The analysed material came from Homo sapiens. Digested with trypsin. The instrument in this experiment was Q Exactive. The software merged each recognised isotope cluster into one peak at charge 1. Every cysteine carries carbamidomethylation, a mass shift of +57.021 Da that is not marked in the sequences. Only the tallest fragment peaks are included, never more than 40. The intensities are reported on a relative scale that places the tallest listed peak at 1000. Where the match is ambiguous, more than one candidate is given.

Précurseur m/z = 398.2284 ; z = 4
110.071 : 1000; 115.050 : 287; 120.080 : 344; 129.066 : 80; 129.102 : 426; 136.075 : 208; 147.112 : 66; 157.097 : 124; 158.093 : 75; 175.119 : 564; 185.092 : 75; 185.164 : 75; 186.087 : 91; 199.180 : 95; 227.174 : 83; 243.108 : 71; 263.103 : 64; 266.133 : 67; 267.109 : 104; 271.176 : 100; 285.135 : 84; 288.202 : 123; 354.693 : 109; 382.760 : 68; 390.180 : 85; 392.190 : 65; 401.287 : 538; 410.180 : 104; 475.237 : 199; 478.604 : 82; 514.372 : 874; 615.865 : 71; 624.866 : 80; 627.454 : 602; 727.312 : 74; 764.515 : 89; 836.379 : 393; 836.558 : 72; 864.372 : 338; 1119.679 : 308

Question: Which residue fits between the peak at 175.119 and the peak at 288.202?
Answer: With a residue mass of 113.084, leucine or isoleucine (L/I) matches the gap of 113.083.

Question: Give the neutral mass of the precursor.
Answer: The neutral mass is 1588.884 Da, from (m/z − 1.00728) × 4.

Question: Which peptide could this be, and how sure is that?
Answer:
* VGGQEHFAHLLILR: firm

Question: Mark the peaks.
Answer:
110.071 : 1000 Imm-H; 115.050 : 287 internal GG; 120.080 : 344 Imm-F; 129.066 : 80 none; 129.102 : 426 a2; 136.075 : 208 none; 147.112 : 66 none; 157.097 : 124 b2; 158.093 : 75 y1-NH3; 175.119 : 564 y1; 185.092 : 75 none; 185.164 : 75 none; 186.087 : 91 internal GQ; 199.180 : 95 internal LL-CO; 227.174 : 83 internal LL; 243.108 : 71 internal GGQ; 263.103 : 64 none; 266.133 : 67 none; 267.109 : 104 internal EH; 271.176 : 100 y2-NH3; 285.135 : 84 internal HF; 288.202 : 123 y2; 354.693 : 109 none; 382.760 : 68 y6(2+); 390.180 : 85 none; 392.190 : 65 none; 401.287 : 538 y3; 410.180 : 104 none; 475.237 : 199 none; 478.604 : 82 y12(3+); 514.372 : 874 y4; 615.865 : 71 y10-H2O(2+); 624.866 : 80 y10(2+); 627.454 : 602 y5; 727.312 : 74 none; 764.515 : 89 y6; 836.379 : 393 none; 836.558 : 72 none; 864.372 : 338 none; 1119.679 : 308 y9

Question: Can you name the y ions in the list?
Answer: y1, y2, y3, y4, y5, y6, y9, y10 and y12.